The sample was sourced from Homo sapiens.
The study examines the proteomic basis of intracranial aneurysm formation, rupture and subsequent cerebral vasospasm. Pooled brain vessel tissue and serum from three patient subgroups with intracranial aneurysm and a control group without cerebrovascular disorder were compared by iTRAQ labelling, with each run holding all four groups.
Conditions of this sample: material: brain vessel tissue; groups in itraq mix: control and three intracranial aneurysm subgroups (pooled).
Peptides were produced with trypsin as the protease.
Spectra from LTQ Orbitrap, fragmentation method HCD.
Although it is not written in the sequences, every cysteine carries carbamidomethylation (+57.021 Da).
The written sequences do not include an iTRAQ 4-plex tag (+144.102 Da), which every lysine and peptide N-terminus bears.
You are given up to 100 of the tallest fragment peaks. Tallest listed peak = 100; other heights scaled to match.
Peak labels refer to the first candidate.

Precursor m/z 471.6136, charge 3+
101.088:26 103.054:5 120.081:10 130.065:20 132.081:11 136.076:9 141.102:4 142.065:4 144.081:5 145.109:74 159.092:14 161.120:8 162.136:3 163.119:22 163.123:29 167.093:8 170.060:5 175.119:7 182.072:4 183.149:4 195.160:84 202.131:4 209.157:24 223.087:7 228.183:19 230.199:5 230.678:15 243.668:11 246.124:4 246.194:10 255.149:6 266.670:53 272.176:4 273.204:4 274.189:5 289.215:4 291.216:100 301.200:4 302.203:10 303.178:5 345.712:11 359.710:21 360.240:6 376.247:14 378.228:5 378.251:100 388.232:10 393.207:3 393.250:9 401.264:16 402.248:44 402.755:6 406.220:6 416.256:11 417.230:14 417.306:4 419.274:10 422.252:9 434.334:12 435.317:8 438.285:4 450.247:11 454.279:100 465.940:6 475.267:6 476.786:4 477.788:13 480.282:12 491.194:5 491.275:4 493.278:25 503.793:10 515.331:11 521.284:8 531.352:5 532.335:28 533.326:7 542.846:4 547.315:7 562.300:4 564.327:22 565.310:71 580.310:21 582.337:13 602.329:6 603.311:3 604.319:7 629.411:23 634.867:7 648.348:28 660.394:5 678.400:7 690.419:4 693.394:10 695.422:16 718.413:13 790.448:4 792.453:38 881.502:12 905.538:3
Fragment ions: 136.076 -> immonium Y, 145.109 -> cleaved tag, 159.092 -> immonium W, 209.157 -> b1^2+, 266.670 -> b2^2+, 273.204 -> y1-18, 274.189 -> y1-17, 291.216 -> y1, 359.710 -> b3^2+, 416.256 -> b4^2+, 417.306 -> b1, 454.279 -> y2, 465.940 -> p-17^3+, 480.282 -> b5^2+, 532.335 -> b2, 564.327 -> y3-18, 565.310 -> y3-17, 582.337 -> y3, 678.400 -> y4-17, 690.419 -> a3, 695.422 -> y4, 718.413 -> b3, 881.502 -> y5
Best hit: KN[Deamidated]WIQYK - 99%
Formula: C59[13C]9H105N14[15N]3O15 | Error: +0.0 ppm | Explained intensity: 40% | Bonds covered: 6 of 6 | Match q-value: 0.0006 | Source protein: Fibrinogen gamma chain (FGG, P02679) | Position in protein: 232-238 | Stretches of unproven order: none